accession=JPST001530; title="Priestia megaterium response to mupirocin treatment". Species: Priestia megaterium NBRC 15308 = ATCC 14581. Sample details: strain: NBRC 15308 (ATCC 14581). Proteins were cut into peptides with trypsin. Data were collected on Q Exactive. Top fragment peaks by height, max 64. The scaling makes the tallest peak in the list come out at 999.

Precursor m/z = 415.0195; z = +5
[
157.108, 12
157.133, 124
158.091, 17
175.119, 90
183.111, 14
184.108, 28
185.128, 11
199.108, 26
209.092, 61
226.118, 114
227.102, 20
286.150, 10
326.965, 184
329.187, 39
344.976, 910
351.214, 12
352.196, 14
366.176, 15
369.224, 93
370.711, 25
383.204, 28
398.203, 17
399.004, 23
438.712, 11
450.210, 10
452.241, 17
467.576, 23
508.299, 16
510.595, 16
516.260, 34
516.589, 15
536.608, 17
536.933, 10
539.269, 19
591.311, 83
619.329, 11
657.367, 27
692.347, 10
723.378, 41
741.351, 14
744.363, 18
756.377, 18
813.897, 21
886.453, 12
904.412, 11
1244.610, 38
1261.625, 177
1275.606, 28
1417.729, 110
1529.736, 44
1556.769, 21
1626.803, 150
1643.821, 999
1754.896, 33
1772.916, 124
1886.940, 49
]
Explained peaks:
mz,ion
175.119,y1 +R
369.224,y3 +PP
370.711,y6++ +SQR
452.241,y7++ +Y
539.269,y9++ +SS
1261.625,y11 +PS
1417.729,y12 +R
1643.821,y14 +PE
591.311,y15+++ +K
1886.940,y16 +D
185.128,b2 +AI
157.108,y1-H2O
158.091,y1-NH3
351.214,y3-H2O
352.196,y3-NH3
508.299,y4-NH3
1244.610,y11-NH3
1626.803,y14-NH3
813.897,y14-NH3++
1754.896,y15-NH3
157.133,a2
199.108,internal-PE-CO
209.092,internal-PE-H2O
227.102,internal-PE
286.150,internal-ER
383.204,internal-PER
Proposed sequence: AIDKPERPSSSYSQRPPR [very high]
Calculated monoisotopic mass: 2070.0606 Da
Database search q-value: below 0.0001
Measured neutral mass: 2070.061 Da
Residues the ladder does not order: A1-I2, P5-E6, P8-S9, S13-R15